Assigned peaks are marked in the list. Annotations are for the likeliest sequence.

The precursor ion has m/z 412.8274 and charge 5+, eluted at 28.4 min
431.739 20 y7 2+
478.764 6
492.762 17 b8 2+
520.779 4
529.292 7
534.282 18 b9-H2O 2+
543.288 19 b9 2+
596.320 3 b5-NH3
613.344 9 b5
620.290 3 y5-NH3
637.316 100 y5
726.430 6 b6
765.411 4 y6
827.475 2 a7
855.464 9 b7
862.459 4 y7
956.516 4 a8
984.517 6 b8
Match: KVRNDLEETLPKPYMAR
P(correct): 0.99
PTMs: none
Molecular formula: C90H150N26O27S
Mass error: +5.9 ppm
Protein match: Probable peroxygenase 3 (PXG3, O22788)
Location: 22-38
Organism: Arabidopsis thaliana

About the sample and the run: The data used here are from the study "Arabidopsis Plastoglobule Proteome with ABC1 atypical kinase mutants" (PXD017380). In terms of species, the sample is from Arabidopsis thaliana. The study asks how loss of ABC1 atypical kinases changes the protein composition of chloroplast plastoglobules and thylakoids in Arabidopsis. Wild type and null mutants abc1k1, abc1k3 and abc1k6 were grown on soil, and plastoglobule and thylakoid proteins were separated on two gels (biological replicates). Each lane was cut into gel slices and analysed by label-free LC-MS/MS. Sample details: strain: Col-0; time: 2.5 weeks growth; medium: soil, 16 hour photoperiod. enzyme=trypsin. The instrument was Q Exactive.